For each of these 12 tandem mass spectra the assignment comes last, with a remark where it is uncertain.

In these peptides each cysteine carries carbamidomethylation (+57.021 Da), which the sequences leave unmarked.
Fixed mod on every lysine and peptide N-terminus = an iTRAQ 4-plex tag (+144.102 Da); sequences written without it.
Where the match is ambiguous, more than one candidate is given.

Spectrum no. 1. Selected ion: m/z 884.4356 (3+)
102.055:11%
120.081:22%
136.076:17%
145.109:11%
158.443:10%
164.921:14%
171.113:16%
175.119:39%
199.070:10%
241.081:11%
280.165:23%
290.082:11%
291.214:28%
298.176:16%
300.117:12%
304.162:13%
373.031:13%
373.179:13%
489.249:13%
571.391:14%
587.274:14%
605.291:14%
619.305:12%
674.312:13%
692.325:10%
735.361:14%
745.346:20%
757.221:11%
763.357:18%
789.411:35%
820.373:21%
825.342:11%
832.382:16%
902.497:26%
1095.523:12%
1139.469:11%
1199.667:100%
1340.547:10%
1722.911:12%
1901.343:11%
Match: ETETSASCEEALPTVLGLVSEER
Match confidence: strong, 90%
Mods: only the fixed ones
Fragment ions:
102.06  imm E
145.11  tag ion
171.11  int. LG
175.12  y1
280.17  int. PTV-H2O
290.08  int. CE
298.18  int. PTV
304.16  y2
587.27  b4-H2O
605.29  b4
619.31  y5
674.31  b5-H2O
692.33  b5
735.36  a6
745.35  b6-H2O
763.36  b6
789.41  y7
832.38  b7-H2O
902.50  y8
1139.47  b9
1199.67  y11

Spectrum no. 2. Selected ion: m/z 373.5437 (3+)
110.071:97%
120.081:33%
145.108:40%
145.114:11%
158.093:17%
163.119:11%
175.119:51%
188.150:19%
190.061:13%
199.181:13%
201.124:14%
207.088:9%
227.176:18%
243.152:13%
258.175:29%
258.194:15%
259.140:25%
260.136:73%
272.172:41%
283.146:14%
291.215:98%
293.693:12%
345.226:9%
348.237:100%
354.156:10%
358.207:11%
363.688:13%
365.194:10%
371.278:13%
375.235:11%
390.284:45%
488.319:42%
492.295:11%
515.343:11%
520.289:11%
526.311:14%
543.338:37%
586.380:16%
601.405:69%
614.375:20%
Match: unassigned

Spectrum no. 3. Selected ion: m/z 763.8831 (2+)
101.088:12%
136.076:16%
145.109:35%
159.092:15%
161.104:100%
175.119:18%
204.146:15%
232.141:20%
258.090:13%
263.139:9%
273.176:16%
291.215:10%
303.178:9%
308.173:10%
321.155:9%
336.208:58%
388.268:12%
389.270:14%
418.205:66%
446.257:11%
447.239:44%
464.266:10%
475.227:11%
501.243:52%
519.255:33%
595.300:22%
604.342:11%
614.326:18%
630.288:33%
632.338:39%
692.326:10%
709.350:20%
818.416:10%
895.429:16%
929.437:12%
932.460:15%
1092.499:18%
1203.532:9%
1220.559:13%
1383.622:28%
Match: no reliable match

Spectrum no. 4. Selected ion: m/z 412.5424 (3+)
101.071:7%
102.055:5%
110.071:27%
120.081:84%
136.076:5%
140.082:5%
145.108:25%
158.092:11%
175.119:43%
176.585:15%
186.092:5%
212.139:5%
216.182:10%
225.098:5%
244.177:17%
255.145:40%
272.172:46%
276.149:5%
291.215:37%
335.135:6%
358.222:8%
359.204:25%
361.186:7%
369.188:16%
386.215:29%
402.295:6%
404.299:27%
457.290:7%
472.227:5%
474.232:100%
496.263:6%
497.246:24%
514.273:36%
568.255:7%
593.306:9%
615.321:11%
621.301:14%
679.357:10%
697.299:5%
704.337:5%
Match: none found

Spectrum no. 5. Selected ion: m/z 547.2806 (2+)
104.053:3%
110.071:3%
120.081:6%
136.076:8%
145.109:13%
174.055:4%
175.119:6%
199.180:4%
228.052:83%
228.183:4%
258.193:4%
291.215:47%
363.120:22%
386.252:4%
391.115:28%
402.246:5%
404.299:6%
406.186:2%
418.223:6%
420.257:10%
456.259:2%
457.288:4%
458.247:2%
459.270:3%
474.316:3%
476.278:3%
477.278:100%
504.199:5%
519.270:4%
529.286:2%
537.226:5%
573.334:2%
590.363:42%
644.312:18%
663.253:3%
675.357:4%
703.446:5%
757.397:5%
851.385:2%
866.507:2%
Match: none found

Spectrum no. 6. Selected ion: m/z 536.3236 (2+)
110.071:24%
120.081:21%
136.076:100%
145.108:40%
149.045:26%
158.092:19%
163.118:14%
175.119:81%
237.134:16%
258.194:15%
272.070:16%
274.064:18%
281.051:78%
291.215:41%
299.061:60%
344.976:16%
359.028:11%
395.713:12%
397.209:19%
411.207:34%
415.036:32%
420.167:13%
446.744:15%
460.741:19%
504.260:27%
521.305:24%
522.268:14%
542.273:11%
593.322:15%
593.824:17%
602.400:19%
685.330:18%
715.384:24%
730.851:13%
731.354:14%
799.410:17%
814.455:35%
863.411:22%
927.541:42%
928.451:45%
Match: unidentified

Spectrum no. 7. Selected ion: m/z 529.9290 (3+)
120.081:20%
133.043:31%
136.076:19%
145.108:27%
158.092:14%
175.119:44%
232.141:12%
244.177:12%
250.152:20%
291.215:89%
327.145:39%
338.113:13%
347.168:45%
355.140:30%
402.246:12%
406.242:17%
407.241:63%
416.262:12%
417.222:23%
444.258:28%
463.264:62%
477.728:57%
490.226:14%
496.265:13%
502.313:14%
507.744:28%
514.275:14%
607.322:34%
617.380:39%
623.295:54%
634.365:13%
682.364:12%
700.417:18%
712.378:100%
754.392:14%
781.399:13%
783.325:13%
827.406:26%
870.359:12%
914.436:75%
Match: no peptide assigned

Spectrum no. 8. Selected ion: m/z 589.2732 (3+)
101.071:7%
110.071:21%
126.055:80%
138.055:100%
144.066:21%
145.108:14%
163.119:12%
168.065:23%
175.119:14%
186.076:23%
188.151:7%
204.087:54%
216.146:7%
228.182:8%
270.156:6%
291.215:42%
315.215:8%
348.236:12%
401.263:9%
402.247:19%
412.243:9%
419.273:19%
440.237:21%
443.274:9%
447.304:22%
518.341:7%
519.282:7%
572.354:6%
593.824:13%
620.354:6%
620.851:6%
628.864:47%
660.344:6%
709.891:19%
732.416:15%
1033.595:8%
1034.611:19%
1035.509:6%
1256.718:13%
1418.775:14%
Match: not identified

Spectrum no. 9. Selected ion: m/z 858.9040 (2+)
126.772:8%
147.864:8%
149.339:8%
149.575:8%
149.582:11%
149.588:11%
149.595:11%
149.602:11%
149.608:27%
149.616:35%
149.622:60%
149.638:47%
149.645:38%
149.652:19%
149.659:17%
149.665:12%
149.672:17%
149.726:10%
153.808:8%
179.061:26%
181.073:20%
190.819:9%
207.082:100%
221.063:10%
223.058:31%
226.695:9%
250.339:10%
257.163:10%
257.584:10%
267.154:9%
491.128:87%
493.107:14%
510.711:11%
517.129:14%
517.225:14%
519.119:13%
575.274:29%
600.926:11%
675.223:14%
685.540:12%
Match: no reliable match

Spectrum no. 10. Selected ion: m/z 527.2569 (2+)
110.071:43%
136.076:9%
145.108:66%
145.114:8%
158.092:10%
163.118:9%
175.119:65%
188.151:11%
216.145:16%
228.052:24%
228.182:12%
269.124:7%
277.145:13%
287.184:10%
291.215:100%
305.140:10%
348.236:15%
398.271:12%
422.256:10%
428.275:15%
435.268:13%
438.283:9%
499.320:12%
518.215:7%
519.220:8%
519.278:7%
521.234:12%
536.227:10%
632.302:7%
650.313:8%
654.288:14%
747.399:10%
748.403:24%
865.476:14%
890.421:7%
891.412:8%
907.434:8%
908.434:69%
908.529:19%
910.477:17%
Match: unassigned

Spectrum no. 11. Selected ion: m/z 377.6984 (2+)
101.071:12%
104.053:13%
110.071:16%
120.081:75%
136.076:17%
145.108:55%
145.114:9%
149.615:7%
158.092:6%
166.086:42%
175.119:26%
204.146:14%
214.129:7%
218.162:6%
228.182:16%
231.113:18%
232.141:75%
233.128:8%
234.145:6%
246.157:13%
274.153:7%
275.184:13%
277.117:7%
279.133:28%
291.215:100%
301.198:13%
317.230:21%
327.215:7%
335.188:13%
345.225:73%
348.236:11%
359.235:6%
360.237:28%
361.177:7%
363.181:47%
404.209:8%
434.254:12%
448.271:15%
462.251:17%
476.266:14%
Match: unknown

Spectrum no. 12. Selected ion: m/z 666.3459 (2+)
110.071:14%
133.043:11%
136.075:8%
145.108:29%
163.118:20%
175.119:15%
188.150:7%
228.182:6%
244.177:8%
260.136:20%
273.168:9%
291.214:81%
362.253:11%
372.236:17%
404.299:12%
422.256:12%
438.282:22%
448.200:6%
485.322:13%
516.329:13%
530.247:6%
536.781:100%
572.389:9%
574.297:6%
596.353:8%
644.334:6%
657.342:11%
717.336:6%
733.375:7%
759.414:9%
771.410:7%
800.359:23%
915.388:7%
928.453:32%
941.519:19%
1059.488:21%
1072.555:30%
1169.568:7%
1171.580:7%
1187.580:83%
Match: unknown

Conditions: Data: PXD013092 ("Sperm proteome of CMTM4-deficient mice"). Species of origin: Mus musculus. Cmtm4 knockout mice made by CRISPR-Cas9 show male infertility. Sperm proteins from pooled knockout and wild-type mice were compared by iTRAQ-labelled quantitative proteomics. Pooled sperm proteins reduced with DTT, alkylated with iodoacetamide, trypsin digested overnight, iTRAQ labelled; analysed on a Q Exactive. Sample conditions: material: sperm; itraq mix: Cmtm4 knockout and wild type. Protease: trypsin. Mass spectrometer used: Q Exactive.